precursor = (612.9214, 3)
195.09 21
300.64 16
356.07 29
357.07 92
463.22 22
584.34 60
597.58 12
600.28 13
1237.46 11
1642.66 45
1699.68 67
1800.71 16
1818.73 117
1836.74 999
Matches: unknown
Precursor neutral mass: 1835.742 Da

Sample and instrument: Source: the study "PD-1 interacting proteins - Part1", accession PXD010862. Organism(s): Mus musculus. Recorded for this sample: material: CD4+ effector T cells; extract: Strep-Tactin affinity purification of PD-1 complexes. Digestion of the proteins employed trypsin. Instrument = Orbitrap Fusion Lumos. The software merged each recognised isotope cluster into one peak at charge 1.